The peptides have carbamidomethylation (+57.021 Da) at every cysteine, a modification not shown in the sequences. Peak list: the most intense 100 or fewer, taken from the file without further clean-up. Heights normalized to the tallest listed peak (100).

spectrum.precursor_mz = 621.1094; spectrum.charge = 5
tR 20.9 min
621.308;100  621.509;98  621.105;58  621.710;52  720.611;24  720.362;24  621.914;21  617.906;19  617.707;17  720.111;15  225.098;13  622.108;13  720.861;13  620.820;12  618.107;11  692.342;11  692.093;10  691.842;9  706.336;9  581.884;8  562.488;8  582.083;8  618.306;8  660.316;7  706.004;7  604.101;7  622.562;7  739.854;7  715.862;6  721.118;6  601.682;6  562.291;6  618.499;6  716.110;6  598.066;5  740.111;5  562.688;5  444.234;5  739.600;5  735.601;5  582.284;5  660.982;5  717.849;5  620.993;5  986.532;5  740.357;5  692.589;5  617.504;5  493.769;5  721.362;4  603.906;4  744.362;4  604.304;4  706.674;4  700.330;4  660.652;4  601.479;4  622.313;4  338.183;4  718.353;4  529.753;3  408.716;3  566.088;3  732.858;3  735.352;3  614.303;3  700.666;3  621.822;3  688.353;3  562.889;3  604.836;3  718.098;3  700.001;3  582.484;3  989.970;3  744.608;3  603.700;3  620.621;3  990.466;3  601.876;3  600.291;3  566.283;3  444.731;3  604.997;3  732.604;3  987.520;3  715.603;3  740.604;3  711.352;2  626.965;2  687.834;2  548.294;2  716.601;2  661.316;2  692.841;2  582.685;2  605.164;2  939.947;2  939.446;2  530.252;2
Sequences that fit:
1) SHLGRHQAVHTGSRPHACAVCARSFSSK [90%]
Precursor mass error: +1.6 ppm | Share of listed intensity explained: 54% | Protein: Zinc finger protein 467 (ZNF467, Q7Z7K2) | Position in protein: 500-527 | Neutral mass: 3100.511 Da
Interpreted peaks:
  621.308 parent 5+ isotope
  621.509 parent 5+ 2nd isotope
  621.105 parent 5+
  621.710 parent 5+ 3rd isotope
  617.906 parent-NH3 5+ isotope
  617.707 parent-NH3 5+
  225.098 b2
  618.107 parent-NH3 5+ 2nd isotope
  706.336 y19 3+ isotope
  618.306 parent-NH3 5+ 3rd isotope
  660.316 y18 3+
  706.004 y19 3+
  562.291 b10 2+
  444.234 b8 2+
  660.982 y18 3+ 2nd isotope
  986.532 b9
  617.504 parent-H2O 5+
  493.769 b9 2+
  603.906 y27 5+ isotope
  604.304 b11-NH3 2+
  706.674 y19 3+ 2nd isotope
  660.652 y18 3+ isotope
  338.183 b3
  408.716 b7 2+
  989.970 y18 2+
  603.700 y27 5+
  990.466 y18 2+ isotope
  661.316 y18 3+ 3rd isotope
  939.947 y17 2+ isotope
  939.446 y17 2+

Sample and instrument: Material from Homo sapiens was analysed. Sample details: strain: U2OS; treatment: hydroxyurea; time: 24 h; extract: His10-SUMO-2 conjugate purification (denaturing). For digestion, trypsin was used. MS2 fragmentation method: HCD.